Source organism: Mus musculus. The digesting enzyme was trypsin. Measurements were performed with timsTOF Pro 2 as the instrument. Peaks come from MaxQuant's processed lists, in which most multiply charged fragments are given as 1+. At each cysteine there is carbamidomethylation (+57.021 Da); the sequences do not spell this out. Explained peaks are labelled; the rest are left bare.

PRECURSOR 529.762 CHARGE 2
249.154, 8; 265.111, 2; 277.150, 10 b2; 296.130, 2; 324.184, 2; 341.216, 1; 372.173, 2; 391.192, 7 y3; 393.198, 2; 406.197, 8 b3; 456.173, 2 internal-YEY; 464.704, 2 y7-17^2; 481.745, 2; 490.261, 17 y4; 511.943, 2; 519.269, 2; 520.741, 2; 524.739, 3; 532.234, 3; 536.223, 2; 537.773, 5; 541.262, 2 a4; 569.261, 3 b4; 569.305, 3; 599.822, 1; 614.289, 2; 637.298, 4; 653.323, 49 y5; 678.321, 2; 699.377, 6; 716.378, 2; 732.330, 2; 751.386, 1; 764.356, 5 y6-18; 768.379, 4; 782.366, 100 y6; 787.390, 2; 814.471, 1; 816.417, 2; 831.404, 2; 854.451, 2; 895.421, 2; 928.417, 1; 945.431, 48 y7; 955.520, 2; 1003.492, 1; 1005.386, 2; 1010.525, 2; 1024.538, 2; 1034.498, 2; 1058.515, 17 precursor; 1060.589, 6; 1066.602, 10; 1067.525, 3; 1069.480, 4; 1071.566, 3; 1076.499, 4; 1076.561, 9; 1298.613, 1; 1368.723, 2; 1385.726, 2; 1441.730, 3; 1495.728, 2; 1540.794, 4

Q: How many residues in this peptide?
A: Length: 8 residues.

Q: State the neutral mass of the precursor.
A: The expression (m/z − 1.00728) × 2 evaluates to 1057.509 Da.

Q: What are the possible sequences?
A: IYEYVESR, probability 99%

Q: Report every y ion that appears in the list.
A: y3, y4, y5, y6 and y7.